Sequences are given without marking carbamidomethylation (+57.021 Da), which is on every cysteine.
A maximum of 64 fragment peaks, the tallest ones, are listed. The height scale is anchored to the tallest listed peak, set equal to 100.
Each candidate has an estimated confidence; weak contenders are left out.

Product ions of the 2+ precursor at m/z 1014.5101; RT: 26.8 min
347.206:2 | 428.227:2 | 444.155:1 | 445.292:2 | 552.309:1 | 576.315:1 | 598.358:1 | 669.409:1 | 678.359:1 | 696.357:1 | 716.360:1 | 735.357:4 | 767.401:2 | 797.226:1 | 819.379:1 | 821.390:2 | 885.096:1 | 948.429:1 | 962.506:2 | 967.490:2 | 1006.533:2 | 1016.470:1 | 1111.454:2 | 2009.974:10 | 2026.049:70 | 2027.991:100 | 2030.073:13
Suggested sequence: LASLSSHAAELEEDLDTAR [90%]
Modified residues: none
Error: +12.3 ppm
Cleavages seen: 7 of 18
Protein: Liprin-alpha 1 (Ppfia1, B8QI33)
Neutral mass: 2027.006 Da
Annotated peaks: [(347.206, "y3"), (678.359, "b7-H2O"), (696.357, "b7"), (735.357, "y13++"), (767.401, "b8"), (819.379, "y7"), (948.429, "y8"), (967.490, "b10"), (2027.991, "precursor")]

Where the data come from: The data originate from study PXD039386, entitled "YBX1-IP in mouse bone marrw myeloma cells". The sample was obtained from Mus musculus. Proteins interacting with YBX1 were immunoprecipitated from total lysate of mouse bone marrow myeloma cells using a YBX1 antibody and identified by mass spectrometry. Sample conditions: material: bone marrow myeloma cells; treatment: immunoprecipitation with anti-YBX1 antibody; extract: YBX1 immunoprecipitate, in-gel trypsin digest. Proteins were digested with trypsin. Instrument: Q Exactive HF (fragmentation by CID).